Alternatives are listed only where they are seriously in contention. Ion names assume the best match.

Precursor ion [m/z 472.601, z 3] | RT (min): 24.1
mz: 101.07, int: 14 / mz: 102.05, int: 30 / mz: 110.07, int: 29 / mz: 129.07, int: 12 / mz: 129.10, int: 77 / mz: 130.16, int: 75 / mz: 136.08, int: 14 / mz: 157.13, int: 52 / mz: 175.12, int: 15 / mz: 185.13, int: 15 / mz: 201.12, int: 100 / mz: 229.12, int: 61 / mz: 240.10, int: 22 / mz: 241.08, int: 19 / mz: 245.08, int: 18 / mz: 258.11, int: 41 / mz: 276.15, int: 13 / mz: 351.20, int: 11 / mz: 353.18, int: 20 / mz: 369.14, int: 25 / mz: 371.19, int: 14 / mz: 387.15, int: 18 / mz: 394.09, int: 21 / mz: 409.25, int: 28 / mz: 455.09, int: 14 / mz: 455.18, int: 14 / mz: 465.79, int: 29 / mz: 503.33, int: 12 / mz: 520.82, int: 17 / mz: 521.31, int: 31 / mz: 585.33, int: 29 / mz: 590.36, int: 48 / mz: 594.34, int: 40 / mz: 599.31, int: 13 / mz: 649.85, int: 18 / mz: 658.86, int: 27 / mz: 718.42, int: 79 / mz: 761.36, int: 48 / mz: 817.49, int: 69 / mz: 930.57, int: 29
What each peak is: y1 = 175.12, y4 = 503.33, y5 = 590.36, y6 = 718.42, y7 = 817.49, y7^2 = 409.25, y8 = 930.57, y8^2 = 465.79, y10^2 = 594.34, y11^2 = 658.86, b2 = 229.12, b5 = 599.31, y6-NH3^2 = 351.20, y9-H2O^2 = 520.82, y9-NH3^2 = 521.31, y10-H2O^2 = 585.33, y11-H2O^2 = 649.85, a2 = 201.12, internal EQ-H2O = 240.10, internal EQ = 258.11, internal EQI-H2O = 353.18, internal EEQ-H2O = 369.14, internal EQI = 371.19, internal EEQ = 387.15, Imm-Q = 101.07, Imm-E = 102.05
Call: VEEQIVQSTKVR (confident, 99%)
Modifications: none
Monoisotopic mass: 1414.7780 Da
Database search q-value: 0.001
Source protein: Aspartate, glycine, lysine and serine-rich protein (LOC103512488, A0A3Q0IZR5)
Protein's organism: Diaphorina citri

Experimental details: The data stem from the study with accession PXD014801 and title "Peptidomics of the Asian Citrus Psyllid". Source organism: Diaphorina citri. The peptides were analyzed without enzymatic digestion. These spectra were measured on Orbitrap Fusion Lumos.